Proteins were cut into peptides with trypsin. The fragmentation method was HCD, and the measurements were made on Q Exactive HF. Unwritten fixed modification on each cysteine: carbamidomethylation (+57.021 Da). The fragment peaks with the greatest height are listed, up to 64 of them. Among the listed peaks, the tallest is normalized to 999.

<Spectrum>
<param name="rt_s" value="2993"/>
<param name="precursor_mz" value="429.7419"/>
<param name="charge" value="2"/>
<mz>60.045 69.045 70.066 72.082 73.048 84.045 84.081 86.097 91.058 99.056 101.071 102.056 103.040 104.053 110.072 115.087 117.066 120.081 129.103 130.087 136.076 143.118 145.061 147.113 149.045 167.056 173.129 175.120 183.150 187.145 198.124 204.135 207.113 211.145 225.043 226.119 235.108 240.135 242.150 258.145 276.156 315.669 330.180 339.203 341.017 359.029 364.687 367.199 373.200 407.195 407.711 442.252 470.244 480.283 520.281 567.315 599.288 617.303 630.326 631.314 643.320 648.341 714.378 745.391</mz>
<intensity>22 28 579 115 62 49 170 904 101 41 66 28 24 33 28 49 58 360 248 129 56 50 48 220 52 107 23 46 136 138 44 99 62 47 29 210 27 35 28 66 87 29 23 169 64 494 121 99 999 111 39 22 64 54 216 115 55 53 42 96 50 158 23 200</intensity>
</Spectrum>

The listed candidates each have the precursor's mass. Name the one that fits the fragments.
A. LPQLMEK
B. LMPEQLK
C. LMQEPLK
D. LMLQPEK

Select A (LPQLMEK). Matches (b and y ions) = 9 for A, 4 for B, 4 for C and 4 for D.

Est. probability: 99%
Fragment annotation:
* 373.20 = y6 2+
* 86.10 = Imm-L/I
* 70.07 = Imm-P
* 129.10 = y1-H2O
* 147.11 = y1
* 520.28 = y4
* 226.12 = PQ internal
* 745.39 = y6
* 84.08 = Imm-K-NH3
* 339.20 = b3
* 648.34 = y5
* 183.15 = a2
* 130.09 = y1-NH3
* 364.69 = y6-NH3 2+
* 407.20 = y3
* 631.31 = y5-NH3
* 276.16 = y2
* 258.15 = y2-H2O
* 101.07 = Imm-Q
* 470.24 = PQLM internal
* 599.29 = PQLME internal
* 84.05 = Imm-E-H2O
* 211.15 = b2
* 198.12 = PQ-CO internal
* 630.33 = y5-H2O
* 104.05 = Imm-M
* 315.67 = y5-H2O 2+
* 242.15 = QL internal
* 102.06 = Imm-E